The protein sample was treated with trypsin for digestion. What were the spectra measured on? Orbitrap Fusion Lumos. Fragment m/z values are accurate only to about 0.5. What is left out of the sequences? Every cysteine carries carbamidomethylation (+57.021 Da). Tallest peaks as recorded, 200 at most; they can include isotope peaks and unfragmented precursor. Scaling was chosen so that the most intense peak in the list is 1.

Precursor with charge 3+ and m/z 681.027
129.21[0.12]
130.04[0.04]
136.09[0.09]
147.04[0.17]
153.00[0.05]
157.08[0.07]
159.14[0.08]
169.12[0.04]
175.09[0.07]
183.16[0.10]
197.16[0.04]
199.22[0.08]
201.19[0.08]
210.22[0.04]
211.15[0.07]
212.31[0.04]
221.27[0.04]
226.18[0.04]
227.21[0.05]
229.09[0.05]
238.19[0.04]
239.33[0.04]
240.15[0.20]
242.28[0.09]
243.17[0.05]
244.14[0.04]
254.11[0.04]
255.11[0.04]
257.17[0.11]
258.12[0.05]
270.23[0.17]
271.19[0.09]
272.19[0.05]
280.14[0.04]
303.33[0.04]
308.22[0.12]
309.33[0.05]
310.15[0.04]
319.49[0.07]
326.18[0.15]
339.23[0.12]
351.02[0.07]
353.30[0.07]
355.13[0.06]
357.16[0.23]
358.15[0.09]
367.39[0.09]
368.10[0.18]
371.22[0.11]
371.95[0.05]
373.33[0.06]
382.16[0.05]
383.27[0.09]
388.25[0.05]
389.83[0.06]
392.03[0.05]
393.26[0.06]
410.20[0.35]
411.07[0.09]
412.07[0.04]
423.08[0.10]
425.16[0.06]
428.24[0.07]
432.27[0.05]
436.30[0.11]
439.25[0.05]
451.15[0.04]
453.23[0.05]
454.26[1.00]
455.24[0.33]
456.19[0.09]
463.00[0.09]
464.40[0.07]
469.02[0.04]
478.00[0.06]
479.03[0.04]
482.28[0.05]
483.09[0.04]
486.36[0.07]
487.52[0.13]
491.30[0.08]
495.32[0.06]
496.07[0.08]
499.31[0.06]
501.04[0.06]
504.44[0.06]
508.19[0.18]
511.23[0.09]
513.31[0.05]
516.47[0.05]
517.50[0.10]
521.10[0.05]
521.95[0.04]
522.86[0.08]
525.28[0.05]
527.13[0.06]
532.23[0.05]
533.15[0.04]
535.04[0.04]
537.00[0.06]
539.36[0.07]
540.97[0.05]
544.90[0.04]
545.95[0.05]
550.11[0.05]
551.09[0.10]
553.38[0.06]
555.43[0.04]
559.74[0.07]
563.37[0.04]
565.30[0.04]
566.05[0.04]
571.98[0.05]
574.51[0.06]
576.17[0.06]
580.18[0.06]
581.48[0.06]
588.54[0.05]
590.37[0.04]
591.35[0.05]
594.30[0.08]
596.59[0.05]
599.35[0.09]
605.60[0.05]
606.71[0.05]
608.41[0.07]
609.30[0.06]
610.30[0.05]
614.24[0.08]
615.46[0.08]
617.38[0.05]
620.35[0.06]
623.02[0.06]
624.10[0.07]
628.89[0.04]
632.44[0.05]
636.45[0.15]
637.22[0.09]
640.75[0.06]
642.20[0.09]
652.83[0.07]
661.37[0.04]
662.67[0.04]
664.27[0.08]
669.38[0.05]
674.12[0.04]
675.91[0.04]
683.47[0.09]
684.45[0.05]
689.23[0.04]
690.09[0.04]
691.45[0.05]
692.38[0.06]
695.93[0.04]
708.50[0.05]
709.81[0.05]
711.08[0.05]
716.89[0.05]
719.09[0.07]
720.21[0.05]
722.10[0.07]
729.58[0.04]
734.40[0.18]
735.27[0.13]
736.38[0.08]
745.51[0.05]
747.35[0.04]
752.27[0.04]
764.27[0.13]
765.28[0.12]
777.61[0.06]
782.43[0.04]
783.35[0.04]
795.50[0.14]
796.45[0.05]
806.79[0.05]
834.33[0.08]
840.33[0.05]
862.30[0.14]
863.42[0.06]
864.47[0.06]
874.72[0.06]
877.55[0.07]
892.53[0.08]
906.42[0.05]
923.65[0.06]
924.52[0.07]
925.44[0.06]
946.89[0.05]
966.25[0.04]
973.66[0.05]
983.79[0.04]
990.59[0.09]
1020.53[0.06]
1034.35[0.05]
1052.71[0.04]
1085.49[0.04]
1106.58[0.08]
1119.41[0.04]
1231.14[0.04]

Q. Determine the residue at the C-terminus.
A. Lysine (K).

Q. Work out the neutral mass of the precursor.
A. 2040.059 Da, obtained as 3 × (m/z − 1.00728).

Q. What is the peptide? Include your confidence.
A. {"RLS[Phospho]APEQQQQLEVPPLK": 0.99}

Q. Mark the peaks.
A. 136.09 is b2++, 147.04 is y1, 270.23 is b2, 339.23 is b3-H3PO4 or y3-H2O, 357.16 is y3, 368.10 is b6++, 410.20 is b4-H3PO4, 411.07 is b4-H3PO4 isotope, 436.30 is y4-H2O, 454.26 is y4, 455.24 is y4 isotope, 508.19 is b4, 511.23 is b9-H3PO4++, 553.38 is y5, 664.27 is y6-H2O, 734.40 is b6, 764.27 is b7-H3PO4, 795.50 is y7, 796.45 is y7 isotope, 862.30 is b7, 863.42 is b7 isotope, 1020.53 is b9-H3PO4